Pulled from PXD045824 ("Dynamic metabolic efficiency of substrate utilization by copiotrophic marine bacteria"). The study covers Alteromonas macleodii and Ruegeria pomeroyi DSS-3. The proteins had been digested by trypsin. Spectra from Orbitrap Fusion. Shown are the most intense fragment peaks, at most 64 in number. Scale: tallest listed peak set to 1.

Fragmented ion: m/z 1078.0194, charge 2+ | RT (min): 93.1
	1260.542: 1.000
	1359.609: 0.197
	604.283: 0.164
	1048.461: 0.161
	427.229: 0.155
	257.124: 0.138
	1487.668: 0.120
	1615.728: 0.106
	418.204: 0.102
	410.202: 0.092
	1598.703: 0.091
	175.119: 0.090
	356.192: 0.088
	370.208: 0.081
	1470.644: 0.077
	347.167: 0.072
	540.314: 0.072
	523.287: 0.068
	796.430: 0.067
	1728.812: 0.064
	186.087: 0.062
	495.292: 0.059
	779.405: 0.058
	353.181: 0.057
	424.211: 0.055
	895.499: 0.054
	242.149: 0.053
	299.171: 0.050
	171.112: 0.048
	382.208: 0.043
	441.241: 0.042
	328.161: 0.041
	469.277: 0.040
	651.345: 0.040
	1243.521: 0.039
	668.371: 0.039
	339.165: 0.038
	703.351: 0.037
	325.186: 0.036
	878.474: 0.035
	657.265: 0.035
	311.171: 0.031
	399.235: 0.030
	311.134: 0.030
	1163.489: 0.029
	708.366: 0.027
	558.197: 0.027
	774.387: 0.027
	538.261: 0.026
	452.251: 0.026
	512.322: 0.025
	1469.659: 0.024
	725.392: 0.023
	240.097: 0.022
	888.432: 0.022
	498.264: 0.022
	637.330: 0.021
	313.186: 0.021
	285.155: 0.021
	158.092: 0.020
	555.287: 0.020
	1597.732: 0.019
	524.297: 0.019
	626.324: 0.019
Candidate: AVANALQQVPDC[+57.0215]NAVWAGDR
Chance of being right: 99%
Modified residues: carbamidomethylation on C12
Formula: C91H143N29O30S
Theoretical neutral mass: 2154.0276 Da
Bonds covered: 17 of 19
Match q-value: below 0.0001
Protein: Acetyltransferase component of pyruvate dehydrogenase complex (pdhC, Q5LR87)
Residues: 274-293
Residues the ladder does not order: A1-V2, G18-D19
Identified fragments: 158.09 is y1-NH3, 171.11 is b2, 175.12 is y1, 186.09 is int. AN, 242.15 is b3, 257.12 is int. QQ, 285.16 is int. VAN, 299.17 is int. NAL, 313.19 is int. ALQ, 325.19 is int. QVP, 339.17 is b4-NH3, 347.17 is y3, 356.19 is b4, 370.21 is int. LQQ, 399.24 is a5, 410.20 is b5-NH3, 418.20 is y4, 427.23 is b5, 469.28 is int. LQQV, 512.32 is a6, 523.29 is b6-NH3, 540.31 is b6, 558.20 is int. PDC[+57.0215]NA, 604.28 is y5, 651.35 is b7-NH3, 657.27 is int. PDC[+57.0215]NAV, 668.37 is b7, 703.35 is y6, 774.39 is y7, 779.41 is b8-NH3, 796.43 is b8, 878.47 is b9-NH3, 888.43 is y8, 895.50 is b9, 1048.46 is y9, 1163.49 is y10, 1243.52 is y11-NH3, 1260.54 is y11, 1359.61 is y12, 1469.66 is y13-H2O, 1470.64 is y13-NH3, 1487.67 is y13, 1598.70 is y14-NH3, 1615.73 is y14, 1728.81 is y15